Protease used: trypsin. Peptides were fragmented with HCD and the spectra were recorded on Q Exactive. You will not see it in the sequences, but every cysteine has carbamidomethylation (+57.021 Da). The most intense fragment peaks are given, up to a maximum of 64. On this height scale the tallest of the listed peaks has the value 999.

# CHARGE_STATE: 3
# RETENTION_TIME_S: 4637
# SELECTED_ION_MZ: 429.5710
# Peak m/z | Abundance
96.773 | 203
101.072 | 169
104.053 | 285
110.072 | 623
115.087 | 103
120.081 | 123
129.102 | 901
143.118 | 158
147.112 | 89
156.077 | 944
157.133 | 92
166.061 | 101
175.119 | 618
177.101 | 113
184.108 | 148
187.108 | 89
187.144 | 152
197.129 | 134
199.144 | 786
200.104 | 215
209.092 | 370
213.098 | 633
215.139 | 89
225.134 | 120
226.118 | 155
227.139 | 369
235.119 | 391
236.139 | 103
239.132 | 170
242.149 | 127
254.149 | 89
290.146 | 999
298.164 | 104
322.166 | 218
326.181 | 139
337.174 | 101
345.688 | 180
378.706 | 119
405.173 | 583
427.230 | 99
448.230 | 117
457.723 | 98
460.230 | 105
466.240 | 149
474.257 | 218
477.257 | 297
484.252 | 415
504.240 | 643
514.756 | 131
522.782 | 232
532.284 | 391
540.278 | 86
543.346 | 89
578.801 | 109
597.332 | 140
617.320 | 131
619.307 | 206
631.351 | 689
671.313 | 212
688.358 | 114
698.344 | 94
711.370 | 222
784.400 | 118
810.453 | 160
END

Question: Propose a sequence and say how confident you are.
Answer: NKPHVNIGTIGH
Confidence: 99%

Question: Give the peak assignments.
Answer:
156.077,y1
213.098,y2
326.181,y3
427.230,y4
484.252,y5
597.332,y6
810.453,y8
474.257,y9++
522.782,y10++
477.257,b4
239.132,b4++
345.688,b6++
466.240,y5-H2O
225.134,b2-H2O
226.118,b2-NH3
460.230,b4-NH3
337.174,b6-NH3++
448.230,int PHVN
110.072,immonium H

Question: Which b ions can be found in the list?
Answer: b4 and b6.

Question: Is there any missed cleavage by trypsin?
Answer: None were missed.

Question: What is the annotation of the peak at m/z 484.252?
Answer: The m/z 484.252 peak is y5, meaning the last 5 residues (GTIGH), charge 1+.

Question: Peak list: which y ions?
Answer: y1, y2, y3, y4, y5, y6, y8, y9 and y10.